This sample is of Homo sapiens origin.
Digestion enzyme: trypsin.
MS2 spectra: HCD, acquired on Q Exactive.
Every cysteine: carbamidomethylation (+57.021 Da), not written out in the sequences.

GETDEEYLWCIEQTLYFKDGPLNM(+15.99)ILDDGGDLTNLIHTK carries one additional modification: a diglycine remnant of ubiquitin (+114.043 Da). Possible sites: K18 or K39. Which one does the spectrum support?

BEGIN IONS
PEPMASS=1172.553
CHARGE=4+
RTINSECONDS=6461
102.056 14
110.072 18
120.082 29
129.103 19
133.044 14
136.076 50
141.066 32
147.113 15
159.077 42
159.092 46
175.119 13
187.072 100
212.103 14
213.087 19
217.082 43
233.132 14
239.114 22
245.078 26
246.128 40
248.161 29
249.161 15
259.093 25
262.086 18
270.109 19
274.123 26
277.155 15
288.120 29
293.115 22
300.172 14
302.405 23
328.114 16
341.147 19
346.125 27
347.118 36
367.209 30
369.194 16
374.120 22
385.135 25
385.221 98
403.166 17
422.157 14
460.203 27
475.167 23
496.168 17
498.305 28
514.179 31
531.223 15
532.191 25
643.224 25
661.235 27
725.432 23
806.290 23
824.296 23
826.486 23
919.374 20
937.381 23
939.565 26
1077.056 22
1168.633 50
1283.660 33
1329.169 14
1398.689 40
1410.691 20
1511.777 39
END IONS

y3+ at 385.221, y13+ at 1398.689 and y14+ at 1511.777 can be explained by K18 but not by K39. The site is K18: GETDEEYLWCIEQTLYFK(+114.04)DGPLNM(+15.99)ILDDGGDLTNLIHTK.

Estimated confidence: 99%
Ion assignments: 102.06 (E immonium), 110.07 (H immonium), 120.08 (F immonium), 129.10 (y1-H2O+), 133.04 (C(cam) immonium), 136.08 (Y immonium), 147.11 (y1+), 159.08 (a2+), 159.09 (W immonium), 187.07 (b2+), 217.08 (internal TD), 239.11 (internal HT), 245.08 (internal DE), 246.13 (internal CI-CO), 248.16 (y2+), 249.16 (internal YL-CO), 259.09 (internal EE), 262.09 (internal NM(+15.99)), 270.11 (b3-H2O+), 274.12 (internal CI), 277.16 (internal YL), 288.12 (b3+), 293.12 (internal EY), 300.17 (internal LW), 328.11 (internal ETD-H2O), 346.13 (internal ETD), 347.12 (internal WC), 367.21 (y3-H2O+), 374.12 (internal DEE), 385.14 (b4-H2O+), 385.22 (y3+), 403.17 (internal CIE), 422.16 (internal EEY), 460.20 (internal LWC), 475.17 (internal ETDE), 498.31 (y4+), 514.18 (b5-H2O+), 531.22 (internal CIEQ), 532.19 (b5+), 643.22 (b6-H2O+), 661.24 (b6+), 725.43 (y6+), 806.29 (b7-H2O+), 824.30 (b7+), 826.49 (y7+), 919.37 (b8-H2O+), 937.38 (b8+), 939.57 (y8+), 1077.06 (y20++), 1168.63 (y11+), 1283.66 (y12+), 1329.17 (y23++), 1398.69 (y13+), 1410.69 (y24++), 1511.78 (y14+)